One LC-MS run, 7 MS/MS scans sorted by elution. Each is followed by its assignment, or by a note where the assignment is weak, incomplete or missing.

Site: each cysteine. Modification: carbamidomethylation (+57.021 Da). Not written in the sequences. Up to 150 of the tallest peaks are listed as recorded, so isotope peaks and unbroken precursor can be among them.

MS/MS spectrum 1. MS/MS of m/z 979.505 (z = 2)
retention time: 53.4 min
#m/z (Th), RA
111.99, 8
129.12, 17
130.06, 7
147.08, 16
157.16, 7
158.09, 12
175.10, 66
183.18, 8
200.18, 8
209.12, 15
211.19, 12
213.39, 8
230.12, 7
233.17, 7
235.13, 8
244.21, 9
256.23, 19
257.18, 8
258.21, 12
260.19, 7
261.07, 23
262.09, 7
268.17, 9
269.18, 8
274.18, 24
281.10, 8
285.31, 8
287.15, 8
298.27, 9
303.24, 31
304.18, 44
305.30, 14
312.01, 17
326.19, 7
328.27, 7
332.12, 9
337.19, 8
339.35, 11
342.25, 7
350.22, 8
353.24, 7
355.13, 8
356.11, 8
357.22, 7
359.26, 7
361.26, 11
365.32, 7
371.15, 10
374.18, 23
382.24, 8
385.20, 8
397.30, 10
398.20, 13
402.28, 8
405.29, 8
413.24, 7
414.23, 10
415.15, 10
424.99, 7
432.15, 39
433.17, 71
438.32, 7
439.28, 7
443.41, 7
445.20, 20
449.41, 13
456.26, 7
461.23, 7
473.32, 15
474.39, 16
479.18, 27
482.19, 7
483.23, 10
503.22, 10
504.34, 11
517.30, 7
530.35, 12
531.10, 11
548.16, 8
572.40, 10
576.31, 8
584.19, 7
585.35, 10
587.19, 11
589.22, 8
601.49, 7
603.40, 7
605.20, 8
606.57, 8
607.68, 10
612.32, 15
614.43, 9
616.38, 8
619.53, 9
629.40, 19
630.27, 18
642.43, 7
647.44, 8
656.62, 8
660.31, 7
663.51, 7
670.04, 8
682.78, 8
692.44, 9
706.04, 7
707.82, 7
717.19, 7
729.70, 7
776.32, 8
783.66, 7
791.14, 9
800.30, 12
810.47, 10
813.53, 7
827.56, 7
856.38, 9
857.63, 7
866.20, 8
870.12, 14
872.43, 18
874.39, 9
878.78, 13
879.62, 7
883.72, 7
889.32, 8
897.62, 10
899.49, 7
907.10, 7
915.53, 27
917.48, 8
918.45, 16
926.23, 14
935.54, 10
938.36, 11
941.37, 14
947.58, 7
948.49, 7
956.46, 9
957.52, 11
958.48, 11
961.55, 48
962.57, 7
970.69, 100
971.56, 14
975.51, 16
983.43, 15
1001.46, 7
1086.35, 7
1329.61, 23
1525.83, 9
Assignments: 175.10 [y1 +R]; 304.18 [y2 +Q[+0.9840]]; 433.17 [y3 +E]; 548.16 [y4 +D]; 874.39 [y7 +QVV]; 975.51 [y8 +T]; 1329.61 [y11 +PQE]; 261.07 [b2 +YP]; 374.18 [b3 +I]; 473.32 [b4 +V]; 629.40 [b5 +R]; 983.43 [b8 +PQE]; 1525.83 [b13]; 157.16 [y1-H2O]; 158.09 [y1-NH3]; 287.15 [y2-NH3]; 856.38 [y7-H2O]; 612.32 [b5-NH3]; 233.17 [a2]; 445.20 [a4]; 970.69 [p-H2O^2]
Assignment: YPIVRPQETQVVDEQ[+0.9840]R - very likely, 90%

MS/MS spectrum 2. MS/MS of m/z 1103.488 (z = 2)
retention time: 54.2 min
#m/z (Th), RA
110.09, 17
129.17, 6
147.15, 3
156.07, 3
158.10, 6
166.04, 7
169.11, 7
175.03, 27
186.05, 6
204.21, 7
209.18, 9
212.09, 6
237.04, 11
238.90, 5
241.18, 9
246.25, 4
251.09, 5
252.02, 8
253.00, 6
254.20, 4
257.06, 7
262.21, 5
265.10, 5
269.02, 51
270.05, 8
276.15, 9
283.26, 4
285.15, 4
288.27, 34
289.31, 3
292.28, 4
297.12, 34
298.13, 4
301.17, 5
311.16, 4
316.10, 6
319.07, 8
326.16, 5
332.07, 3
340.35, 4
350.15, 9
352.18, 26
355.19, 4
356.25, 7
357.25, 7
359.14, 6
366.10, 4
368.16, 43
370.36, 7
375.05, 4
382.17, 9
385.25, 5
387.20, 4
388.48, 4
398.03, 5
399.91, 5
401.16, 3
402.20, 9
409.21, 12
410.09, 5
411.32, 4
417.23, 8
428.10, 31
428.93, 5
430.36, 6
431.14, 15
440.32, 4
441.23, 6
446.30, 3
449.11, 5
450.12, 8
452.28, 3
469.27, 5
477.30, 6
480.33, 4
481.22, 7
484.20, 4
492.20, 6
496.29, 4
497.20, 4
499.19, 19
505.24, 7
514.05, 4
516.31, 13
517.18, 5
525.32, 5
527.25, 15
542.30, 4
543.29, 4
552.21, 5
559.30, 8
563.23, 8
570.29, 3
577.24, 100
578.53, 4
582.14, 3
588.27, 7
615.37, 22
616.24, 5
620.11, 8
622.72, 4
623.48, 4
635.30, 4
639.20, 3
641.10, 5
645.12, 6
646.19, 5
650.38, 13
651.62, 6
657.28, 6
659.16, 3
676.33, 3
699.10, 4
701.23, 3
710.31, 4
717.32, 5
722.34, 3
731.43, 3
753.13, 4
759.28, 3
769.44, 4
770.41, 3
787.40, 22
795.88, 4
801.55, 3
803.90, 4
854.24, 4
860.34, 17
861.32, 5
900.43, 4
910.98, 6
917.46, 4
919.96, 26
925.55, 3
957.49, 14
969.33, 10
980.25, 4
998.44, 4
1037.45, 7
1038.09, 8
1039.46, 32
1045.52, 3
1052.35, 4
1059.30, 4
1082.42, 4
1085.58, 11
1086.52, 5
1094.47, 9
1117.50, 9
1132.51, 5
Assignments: 175.03 [y1 +R]; 288.27 [y2 +I]; 417.23 [y3 +E]; 516.31 [y4 +V]; 615.37 [y5 +V]; 787.40 [y7 +GD]; 900.43 [y8 +I]; 957.49 [y9 +G]; 1117.50 [y10 +C]; 559.30 [y10^2]; 919.96 [y16^2]; 969.33 [y17^2 +V]; 269.02 [b2 +MH]; 368.16 [b3 +V]; 505.24 [b4 +H]; 620.11 [b5 +D]; 158.10 [y1-NH3]; 499.19 [y4-NH3]; 769.44 [y7-H2O]; 251.09 [b2-H2O]; 252.02 [b2-NH3]; 350.15 [b3-H2O]; 241.18 [a2]; 1094.47 [p-H2O^2]; 110.09 [imm H]; 517.18 [y4+i]; 616.24 [y5+i]
Assignment: MHVHDEN[-17.0265]NECGIGDVVEIR - long shot, 35% / MHVHDENN[-17.0265]ECGIGDVVEIR - long shot, 35% / none of these - long shot, 30%
Too few site-determining ions to place the modification firmly.

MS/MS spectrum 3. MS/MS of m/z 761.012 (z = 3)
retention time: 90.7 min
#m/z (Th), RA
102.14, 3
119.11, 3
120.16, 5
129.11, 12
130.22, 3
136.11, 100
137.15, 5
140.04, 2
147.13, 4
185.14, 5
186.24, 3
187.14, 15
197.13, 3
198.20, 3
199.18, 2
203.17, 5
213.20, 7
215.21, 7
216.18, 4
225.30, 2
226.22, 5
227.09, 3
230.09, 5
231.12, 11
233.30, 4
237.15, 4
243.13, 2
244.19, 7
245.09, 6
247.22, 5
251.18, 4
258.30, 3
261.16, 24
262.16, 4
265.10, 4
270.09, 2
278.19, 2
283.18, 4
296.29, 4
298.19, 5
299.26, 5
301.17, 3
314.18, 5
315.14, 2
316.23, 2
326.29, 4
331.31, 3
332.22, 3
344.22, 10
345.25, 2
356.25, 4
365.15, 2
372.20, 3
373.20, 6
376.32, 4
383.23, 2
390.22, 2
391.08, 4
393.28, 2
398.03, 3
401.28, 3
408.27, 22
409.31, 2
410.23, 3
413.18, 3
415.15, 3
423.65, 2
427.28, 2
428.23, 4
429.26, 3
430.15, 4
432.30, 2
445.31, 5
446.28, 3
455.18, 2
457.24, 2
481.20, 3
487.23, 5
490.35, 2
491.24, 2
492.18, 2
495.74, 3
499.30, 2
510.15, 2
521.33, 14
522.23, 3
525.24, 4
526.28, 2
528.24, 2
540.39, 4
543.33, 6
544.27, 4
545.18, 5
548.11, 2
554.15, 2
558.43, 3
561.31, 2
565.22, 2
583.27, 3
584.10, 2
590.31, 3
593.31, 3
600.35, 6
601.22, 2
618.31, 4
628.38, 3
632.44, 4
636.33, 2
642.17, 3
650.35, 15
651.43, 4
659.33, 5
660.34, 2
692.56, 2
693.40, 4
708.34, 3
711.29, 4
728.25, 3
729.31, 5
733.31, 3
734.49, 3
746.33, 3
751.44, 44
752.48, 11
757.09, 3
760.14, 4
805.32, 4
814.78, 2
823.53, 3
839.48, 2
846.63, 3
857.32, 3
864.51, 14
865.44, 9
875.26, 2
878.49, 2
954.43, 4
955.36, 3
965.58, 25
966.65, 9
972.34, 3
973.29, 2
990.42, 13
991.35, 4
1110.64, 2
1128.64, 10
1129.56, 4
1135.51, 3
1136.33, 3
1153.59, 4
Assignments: 147.13 [y1 +K]; 261.16 [y2 +N]; 408.27 [y3 +F]; 521.33 [y4 +L]; 650.35 [y5 +E]; 751.44 [y6 +T]; 864.51 [y7 +I]; 965.58 [y8 +T]; 1128.64 [y9 +Y]; 231.12 [b2 +ET]; 332.22 [b3 +T]; 561.31 [b5 +NN[+0.9840]]; 618.31 [b6 +G]; 746.33 [b7 +Q]; 990.42 [b9 +ED]; 129.11 [y1-H2O]; 203.17 [a2]; 120.16 [imm F]; 136.11 [imm Y]; 409.31 [y3+i]; 522.23 [y4+i]; 651.43 [y5+i]; 752.48 [y6+i]; 865.44 [y7+i]; 966.65 [y8+i]; 991.35 [b9+i]; 1129.56 [y9+i]
Assignment: ETTNN[+0.9840]GQEDYYTITELFNK - very likely, 95%

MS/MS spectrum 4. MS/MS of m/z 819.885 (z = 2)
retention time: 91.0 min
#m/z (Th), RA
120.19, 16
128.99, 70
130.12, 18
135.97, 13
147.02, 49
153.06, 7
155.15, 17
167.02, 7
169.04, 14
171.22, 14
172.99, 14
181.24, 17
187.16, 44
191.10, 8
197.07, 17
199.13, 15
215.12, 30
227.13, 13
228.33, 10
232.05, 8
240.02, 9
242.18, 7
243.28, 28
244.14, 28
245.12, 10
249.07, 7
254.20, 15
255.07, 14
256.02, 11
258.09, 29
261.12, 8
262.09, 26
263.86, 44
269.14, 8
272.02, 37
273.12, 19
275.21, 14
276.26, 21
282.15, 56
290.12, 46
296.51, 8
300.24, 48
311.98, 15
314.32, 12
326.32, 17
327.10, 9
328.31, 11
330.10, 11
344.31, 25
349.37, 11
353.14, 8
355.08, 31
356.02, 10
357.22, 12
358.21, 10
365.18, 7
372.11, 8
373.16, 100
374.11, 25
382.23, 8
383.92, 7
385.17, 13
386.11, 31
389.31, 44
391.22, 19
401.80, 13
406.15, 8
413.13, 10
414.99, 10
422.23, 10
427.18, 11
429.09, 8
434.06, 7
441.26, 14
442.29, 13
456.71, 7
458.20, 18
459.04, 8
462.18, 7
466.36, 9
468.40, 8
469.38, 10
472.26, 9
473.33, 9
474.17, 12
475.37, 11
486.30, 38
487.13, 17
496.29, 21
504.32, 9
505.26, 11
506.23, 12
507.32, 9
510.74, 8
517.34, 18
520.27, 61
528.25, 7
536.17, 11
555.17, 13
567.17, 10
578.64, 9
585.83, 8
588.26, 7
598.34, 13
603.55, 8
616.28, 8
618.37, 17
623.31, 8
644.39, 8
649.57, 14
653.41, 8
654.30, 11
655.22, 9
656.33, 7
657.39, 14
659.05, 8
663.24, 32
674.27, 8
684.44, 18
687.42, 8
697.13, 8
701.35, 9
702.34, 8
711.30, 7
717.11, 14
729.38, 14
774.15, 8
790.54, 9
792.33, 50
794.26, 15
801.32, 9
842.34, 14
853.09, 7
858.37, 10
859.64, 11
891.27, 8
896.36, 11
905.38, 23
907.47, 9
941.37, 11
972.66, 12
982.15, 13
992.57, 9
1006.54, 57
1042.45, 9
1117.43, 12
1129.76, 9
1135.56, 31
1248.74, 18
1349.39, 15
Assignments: 147.02 [y1 +K]; 276.26 [y2 +E]; 389.31 [y3 +L]; 520.27 [y4 +M]; 663.24 [y5 +E[+14.0157]]; 792.33 [y6 +E]; 905.38 [y7 +L]; 1006.54 [y8 +T]; 1135.56 [y9 +E]; 1248.74 [y10 +L]; 290.12 [b2 +EC]; 391.22 [b3 +T]; 258.09 [y2-H2O]; 372.11 [y3-NH3]; 272.02 [b2-H2O]; 373.16 [b3-H2O]; 262.09 [a2]; 374.11 [b3-H2O+i]
Assignment: ECTLETLEE[+14.0157]MLEK - toss-up, 55% / ECTLETLE[+14.0157]EMLEK - long shot, 35%
Too few site-determining ions to place the modification firmly.

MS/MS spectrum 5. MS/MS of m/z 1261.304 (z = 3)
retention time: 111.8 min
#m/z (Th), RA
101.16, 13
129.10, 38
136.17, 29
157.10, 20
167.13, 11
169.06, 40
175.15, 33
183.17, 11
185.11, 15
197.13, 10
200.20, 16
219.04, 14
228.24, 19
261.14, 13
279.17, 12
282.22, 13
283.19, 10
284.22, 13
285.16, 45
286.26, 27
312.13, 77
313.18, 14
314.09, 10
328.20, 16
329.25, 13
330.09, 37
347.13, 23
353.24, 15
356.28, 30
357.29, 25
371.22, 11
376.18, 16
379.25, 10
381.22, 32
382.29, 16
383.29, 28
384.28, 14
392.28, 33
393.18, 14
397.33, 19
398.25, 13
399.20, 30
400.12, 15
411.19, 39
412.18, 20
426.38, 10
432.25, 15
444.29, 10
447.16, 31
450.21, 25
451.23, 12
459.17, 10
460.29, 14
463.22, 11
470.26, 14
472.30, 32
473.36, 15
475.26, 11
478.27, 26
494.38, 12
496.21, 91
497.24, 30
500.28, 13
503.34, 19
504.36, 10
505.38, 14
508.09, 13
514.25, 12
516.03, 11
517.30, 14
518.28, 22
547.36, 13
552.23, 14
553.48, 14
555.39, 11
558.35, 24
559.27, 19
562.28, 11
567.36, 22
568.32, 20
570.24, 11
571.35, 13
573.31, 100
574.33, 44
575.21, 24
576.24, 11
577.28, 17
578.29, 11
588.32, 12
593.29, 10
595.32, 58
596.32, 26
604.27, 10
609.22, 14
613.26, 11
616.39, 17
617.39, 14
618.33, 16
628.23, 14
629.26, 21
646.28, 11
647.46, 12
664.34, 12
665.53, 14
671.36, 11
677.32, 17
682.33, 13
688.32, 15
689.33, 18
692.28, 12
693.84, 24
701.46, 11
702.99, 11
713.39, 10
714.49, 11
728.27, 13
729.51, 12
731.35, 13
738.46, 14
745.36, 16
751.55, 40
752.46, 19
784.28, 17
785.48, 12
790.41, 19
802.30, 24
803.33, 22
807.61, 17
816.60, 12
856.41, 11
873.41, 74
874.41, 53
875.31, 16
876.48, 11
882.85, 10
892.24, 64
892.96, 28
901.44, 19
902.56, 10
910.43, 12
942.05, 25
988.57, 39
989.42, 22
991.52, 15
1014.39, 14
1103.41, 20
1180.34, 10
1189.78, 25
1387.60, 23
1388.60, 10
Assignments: 175.15 [y1 +R]; 472.30 [y4 +PAE]; 573.31 [y5 +T]; 688.32 [y6 +D]; 873.41 [y8 +GK]; 988.57 [y9 +D]; 751.55 [y14^2]; 892.24 [y17^2 +PAI]; 157.10 [b2 +GV]; 285.16 [b3 +Q]; 356.28 [b4 +A]; 503.34 [b5 +M[+15.9949]]; 616.39 [b6 +L]; 731.35 [b7 +D]; 802.30 [b8 +A]; 901.44 [b9 +V]; 671.36 [y6-NH3]; 856.41 [y8-NH3]; 713.39 [b7-H2O]; 129.10 [a2]; 136.17 [imm Y]; 574.33 [y5+i]; 874.41 [y8+i]; 902.56 [b9+i]; 989.42 [y9+i]
Assignment: GVQAM[+15.9949]LDAVIDYLPSPVDVPAIN[+0.9840]GILDDGKDTPAER - very likely, 90%

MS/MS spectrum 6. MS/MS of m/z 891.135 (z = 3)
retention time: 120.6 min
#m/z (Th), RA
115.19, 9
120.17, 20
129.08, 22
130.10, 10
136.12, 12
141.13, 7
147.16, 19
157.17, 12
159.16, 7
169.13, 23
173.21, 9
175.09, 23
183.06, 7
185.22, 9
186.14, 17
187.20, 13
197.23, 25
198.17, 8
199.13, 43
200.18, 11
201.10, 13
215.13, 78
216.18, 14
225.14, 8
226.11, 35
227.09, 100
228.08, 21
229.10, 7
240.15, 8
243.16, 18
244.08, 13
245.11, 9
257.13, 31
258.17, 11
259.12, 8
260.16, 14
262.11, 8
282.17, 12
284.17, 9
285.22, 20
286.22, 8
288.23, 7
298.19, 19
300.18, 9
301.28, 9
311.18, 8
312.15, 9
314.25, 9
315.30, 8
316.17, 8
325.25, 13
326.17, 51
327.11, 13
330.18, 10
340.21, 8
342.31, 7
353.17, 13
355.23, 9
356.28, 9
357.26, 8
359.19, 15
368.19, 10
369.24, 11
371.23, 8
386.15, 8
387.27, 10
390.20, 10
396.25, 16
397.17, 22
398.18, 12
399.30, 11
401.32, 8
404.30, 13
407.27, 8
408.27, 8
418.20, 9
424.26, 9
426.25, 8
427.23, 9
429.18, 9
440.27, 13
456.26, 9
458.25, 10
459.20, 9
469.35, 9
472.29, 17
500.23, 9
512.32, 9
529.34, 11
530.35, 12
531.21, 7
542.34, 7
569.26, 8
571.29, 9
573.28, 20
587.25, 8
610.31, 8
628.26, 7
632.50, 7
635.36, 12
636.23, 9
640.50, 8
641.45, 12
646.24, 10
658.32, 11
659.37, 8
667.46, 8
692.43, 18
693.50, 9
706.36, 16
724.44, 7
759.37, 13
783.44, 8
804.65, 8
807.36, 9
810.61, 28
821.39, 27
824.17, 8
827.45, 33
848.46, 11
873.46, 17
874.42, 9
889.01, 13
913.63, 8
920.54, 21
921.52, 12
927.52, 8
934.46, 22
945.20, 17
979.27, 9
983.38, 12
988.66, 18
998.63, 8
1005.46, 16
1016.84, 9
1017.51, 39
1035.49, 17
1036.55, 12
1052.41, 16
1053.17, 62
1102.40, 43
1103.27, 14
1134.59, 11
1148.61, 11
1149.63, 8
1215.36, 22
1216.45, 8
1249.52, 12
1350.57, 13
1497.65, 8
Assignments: 147.16 [y1 +K]; 260.16 [y2 +L]; 407.27 [y3 +F]; 692.43 [y5 +RE]; 807.36 [y6 +D]; 920.54 [y7 +L]; 1035.49 [y8 +D]; 1148.61 [y9 +L]; 724.44 [y12^2 +LN[+0.9840]A]; 889.01 [y15^2 +EEA]; 1017.51 [y18^2 +GSL]; 1053.17 [y19^2 +A]; 1102.40 [y20^2 +V]; 1215.36 [y22^2 +PQ]; 243.16 [b2 +EI]; 340.21 [b3 +P]; 129.08 [y1-H2O]; 225.14 [b2-H2O]; 215.13 [a2]; 312.15 [a3]; 667.46 [a7]; 120.17 [imm F]; 693.50 [y5+i]; 921.52 [y7+i]; 1036.55 [y8+i]; 1149.63 [y9+i]
Assignment: EIPQVAGSLEEALN[+0.9840]ALDLDREFLK - likely, 65% / none of these - long shot, 35%

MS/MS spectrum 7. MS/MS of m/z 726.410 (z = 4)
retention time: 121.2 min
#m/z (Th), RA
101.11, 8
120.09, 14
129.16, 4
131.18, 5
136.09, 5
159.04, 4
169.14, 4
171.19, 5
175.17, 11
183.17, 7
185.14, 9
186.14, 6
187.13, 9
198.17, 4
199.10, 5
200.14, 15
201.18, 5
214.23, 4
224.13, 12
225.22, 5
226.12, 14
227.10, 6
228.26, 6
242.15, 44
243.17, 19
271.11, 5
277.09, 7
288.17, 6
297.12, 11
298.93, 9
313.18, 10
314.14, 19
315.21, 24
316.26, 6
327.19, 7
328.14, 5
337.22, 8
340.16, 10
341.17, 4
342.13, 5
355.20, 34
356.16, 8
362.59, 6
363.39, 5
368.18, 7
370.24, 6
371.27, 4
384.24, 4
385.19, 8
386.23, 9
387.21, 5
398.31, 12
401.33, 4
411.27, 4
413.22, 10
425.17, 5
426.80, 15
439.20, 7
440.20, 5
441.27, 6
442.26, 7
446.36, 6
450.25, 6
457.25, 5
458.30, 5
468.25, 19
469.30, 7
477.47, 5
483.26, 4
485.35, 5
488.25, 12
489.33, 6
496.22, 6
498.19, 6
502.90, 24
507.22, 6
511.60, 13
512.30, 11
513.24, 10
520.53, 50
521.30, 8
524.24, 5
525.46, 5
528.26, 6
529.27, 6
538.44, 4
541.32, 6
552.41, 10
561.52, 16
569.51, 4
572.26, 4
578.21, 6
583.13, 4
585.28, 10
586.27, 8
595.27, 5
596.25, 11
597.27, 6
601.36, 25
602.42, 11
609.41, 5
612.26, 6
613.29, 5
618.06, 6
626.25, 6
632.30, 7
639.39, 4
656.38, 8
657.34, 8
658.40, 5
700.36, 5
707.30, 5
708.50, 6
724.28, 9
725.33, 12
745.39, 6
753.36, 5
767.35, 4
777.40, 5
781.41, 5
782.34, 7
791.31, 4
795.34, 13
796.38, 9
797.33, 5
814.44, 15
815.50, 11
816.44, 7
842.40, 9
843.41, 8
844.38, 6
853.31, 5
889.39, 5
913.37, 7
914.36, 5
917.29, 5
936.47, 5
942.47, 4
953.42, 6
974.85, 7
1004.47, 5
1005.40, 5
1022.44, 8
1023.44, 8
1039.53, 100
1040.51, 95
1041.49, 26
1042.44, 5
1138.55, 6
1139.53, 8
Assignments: 175.17 [y1 +R]; 288.17 [y2 +L]; 401.33 [y3 +L]; 488.25 [y4 +S]; 601.36 [y5 +L]; 700.36 [y6 +V]; 814.44 [y7 +N]; 942.47 [y8 +Q]; 1039.53 [y9 +P]; 520.53 [y9^2]; 242.15 [b2 +[+42.0106]-AQ]; 355.20 [b3 +I]; 468.25 [b4 +L]; 596.25 [b5 +Q]; 724.28 [b6 +Q]; 795.34 [b7 +A]; 953.42 [b9 +GT]; 1139.53 [b11 +SV]; 224.13 [b2-H2O]; 337.22 [b3-H2O]; 450.25 [b4-H2O]; 777.40 [b7-H2O]; 936.47 [b9-NH3]; 1022.44 [b10-H2O]; 1023.44 [b10-NH3]; 327.19 [a3]; 356.16 [b3+i]; 469.30 [b4+i]; 602.42 [y5+i]
Assignment: [+42.0106]-AQILQQAGTSVLAQANQVPQNVLSLLR - likely, 75% / none of these - long shot, 25%

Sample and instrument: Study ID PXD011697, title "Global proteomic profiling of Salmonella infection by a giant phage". Taxonomy: Salmonella phage SPN3US. The sample: material: cells; medium: M9CA medium with glucose. Cleaved with trypsin. MS/MS acquired on Orbitrap Fusion Lumos. Fragment tolerance: 0.5 m/z.